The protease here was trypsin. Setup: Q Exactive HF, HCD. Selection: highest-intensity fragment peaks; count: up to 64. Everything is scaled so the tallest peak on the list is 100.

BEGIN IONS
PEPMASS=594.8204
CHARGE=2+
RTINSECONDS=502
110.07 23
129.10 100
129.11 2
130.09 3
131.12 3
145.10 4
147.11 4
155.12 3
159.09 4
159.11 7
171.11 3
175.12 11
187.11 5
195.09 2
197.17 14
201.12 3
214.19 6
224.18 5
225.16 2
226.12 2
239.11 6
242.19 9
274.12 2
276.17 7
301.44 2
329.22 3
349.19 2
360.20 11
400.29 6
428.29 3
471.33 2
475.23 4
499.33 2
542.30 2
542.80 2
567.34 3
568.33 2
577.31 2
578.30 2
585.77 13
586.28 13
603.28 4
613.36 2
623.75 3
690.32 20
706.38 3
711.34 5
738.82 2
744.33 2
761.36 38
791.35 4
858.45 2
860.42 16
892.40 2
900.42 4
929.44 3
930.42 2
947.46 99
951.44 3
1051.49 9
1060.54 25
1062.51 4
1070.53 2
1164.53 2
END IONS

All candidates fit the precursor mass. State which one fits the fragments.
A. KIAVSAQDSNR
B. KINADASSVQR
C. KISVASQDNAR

C = KISVASQDNAR. Tally of matched b and y ions: 6 for A, 5 for B and 13 for C.

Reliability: 99%
Annotated peaks: 129.11 is R immonium | 159.11 is internal SV-CO | 171.11 is internal VA | 175.12 is y1 | 187.11 is internal SV | 201.12 is internal IS | 214.19 is a2 | 224.18 is b2-H2O | 225.16 is b2-NH3 | 242.19 is b2 | 329.22 is b3 | 360.20 is y3 | 400.29 is a4 | 428.29 is b4 | 471.33 is a5 | 475.23 is y4 | 499.33 is b5 | 603.28 is y5 | 690.32 is y6 | 744.33 is y7-NH3 | 761.36 is y7 | 860.42 is y8 | 929.44 is y9-H2O | 930.42 is y9-NH3 | 947.46 is y9 | 1060.54 is y10